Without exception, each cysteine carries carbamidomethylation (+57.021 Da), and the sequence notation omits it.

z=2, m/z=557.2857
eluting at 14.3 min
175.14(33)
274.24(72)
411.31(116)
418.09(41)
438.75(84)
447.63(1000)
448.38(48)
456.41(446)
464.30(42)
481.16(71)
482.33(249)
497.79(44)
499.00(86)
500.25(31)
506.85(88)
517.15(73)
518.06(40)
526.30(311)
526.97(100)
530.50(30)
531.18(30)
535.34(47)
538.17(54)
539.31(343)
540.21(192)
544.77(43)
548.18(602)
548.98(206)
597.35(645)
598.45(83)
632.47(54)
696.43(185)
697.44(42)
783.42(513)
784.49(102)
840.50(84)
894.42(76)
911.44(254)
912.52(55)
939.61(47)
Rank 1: TTQSVDAHVR
Confidence in the match: 99%
Close rivals: none in contention
Explained intensity: 58% | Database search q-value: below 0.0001 | Measured neutral mass: 1112.557 Da | Residues whose order the peaks leave open: none
Fragment assignments:
175.14(33) <none>
274.24(72) <y2>
411.31(116) <y3>
418.09(41) <b4>
438.75(84) <none>
447.63(1000) <none>
448.38(48) <none>
456.41(446) <y8++>
464.30(42) <y4-H2O>
481.16(71) <none>
482.33(249) <y4>
497.79(44) <y9-H2O++>
499.00(86) <none>
500.25(31) <none>
506.85(88) <y9++>
517.15(73) <none>
518.06(40) <none>
526.30(311) <none>
526.97(100) <none>
530.50(30) <none>
531.18(30) <none>
535.34(47) <none>
538.17(54) <none>
539.31(343) <none>
540.21(192) <none>
544.77(43) <none>
548.18(602) <parent-H2O++>
548.98(206) <none>
597.35(645) <y5>
598.45(83) <y5 iso1>
632.47(54) <b6>
696.43(185) <y6>
697.44(42) <y6 iso1>
783.42(513) <y7>
784.49(102) <y7 iso1>
840.50(84) <b8>
894.42(76) <y8-NH3>
911.44(254) <y8>
912.52(55) <y8 iso1>
939.61(47) <b9>

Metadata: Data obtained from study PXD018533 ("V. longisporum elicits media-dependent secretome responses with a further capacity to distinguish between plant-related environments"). Material from Verticillium longisporum was analysed. The study compares the secreted proteins (exoproteome) of the vascular plant pathogen Verticillium longisporum grown in different media, including non-plant media, pectin-rich simulated xylem medium and xylem sap extracted from Brassica napus. Pre-grown mycelium was shifted into each medium for four days, and supernatant proteins were analysed by gel-based label-free LC-MS/MS. The sample: strain: Vl43; material: culture supernatant (exoproteome); medium: simulated xylem medium; time: 4 days in test medium after 4 days pre-culture. The peptides result from digestion with trypsin. Note that the data were acquired on LTQ Orbitrap Velos with CID fragmentation. Expect fragment mass errors of up to 0.5 m/z.